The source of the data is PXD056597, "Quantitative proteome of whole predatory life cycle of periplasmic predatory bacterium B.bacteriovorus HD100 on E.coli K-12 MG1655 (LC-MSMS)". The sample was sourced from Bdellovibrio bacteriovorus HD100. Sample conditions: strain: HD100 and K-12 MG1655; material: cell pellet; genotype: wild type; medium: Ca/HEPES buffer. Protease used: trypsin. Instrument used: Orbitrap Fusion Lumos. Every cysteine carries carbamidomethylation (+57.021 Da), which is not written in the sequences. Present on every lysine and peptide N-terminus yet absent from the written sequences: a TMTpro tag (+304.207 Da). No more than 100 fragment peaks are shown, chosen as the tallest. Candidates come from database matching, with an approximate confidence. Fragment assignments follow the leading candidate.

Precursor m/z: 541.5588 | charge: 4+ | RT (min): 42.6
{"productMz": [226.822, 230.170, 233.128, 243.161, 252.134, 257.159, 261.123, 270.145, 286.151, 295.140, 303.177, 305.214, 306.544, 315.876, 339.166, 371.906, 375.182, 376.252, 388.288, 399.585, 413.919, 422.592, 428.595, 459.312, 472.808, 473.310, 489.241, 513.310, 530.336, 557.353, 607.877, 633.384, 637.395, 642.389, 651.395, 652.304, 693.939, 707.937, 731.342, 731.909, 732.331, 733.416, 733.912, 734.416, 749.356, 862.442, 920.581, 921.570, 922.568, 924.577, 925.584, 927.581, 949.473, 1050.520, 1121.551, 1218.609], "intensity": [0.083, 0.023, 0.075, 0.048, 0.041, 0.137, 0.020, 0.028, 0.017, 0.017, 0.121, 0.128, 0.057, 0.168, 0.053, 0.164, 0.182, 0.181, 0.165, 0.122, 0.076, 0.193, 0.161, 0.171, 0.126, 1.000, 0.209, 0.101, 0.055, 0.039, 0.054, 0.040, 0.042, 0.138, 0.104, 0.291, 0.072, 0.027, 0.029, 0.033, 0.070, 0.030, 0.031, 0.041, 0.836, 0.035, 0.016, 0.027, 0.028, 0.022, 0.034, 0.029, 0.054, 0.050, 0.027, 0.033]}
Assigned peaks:
473.31: b3^2
749.36: y6
652.30: y5
489.24: y4
375.18: y6^2
376.25: b1
315.88: b3^3
371.91: b5^3
642.39: b7-H2O^2
257.16: b2^2
305.21: cleaved tag
303.18: y2
651.40: b7^2
513.31: b2
233.13: PY-CO internal
732.33: y6-NH3
607.88: b6^2
949.47: y8
1050.52: y9
252.13: PAT-H2O internal
557.35: b5^2
862.44: y7
1218.61: y11
731.34: y6-H2O
270.15: PAT internal
707.94: b8^2
1121.55: y10
261.12: PY internal
286.15: y2-NH3
Suggested sequence: AHKPATSLPYGEQR - 99%
PTMs: only the fixed ones; Precursor error: -1.5 ppm; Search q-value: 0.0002; Protein match: Branched-chain amino acid transport system (livG, Q6MHZ6); Location: 159-172; Neutral mass: 2162.206 Da